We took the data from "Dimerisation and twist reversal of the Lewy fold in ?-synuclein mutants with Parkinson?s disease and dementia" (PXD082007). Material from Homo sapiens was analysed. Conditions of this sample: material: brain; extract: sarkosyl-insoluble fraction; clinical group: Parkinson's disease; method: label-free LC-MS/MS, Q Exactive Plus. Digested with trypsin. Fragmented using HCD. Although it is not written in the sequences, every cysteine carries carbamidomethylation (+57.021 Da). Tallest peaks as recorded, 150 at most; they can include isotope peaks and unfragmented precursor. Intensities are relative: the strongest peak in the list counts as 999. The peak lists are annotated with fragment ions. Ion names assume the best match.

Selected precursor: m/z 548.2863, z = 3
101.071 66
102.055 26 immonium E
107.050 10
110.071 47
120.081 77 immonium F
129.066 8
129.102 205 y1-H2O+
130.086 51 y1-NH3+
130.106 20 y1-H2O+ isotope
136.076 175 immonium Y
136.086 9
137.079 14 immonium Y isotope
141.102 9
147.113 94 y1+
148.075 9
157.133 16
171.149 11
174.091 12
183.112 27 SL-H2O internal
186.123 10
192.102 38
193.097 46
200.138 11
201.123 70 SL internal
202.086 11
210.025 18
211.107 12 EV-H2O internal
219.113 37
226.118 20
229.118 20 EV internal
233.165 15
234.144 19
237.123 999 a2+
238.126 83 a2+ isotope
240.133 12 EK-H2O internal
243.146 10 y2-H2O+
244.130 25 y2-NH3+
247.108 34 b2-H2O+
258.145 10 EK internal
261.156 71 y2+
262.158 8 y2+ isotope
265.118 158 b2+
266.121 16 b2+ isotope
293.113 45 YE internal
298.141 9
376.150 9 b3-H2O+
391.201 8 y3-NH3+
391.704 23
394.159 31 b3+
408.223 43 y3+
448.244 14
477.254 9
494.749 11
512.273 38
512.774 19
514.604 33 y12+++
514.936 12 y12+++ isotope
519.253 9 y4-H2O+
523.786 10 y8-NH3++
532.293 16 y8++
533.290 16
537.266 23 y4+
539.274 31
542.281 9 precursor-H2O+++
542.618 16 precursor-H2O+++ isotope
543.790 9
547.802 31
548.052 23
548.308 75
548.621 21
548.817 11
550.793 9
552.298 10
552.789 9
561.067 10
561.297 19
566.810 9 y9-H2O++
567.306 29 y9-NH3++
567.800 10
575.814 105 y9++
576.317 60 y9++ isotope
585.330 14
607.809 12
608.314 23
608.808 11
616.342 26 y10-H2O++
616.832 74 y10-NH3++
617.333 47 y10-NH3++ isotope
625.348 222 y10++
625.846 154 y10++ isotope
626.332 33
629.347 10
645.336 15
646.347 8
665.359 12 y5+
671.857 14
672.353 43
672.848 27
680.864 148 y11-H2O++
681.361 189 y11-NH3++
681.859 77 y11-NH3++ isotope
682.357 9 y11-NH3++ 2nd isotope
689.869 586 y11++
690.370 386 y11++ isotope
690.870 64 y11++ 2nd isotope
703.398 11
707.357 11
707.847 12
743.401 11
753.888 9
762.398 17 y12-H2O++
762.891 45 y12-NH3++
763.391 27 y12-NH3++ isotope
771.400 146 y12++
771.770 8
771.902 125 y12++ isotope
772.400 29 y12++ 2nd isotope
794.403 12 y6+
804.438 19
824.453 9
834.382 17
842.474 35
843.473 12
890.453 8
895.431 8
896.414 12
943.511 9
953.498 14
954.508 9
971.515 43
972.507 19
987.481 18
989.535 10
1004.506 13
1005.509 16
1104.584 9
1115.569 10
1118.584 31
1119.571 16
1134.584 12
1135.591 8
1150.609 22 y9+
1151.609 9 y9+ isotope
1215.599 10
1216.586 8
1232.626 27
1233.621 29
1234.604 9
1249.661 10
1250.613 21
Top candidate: TYEVSLREKEFNK, almost certain, 99%
Formula: C73H115N19O24
Monoisotopic mass: 1641.8362 Da
Intensity explained: 77%
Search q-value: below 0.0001
Protein: DNA damage-binding protein 1 (DDB1, Q16531)
Location: 192-204
Order not fixed by the main ion series: L6-R7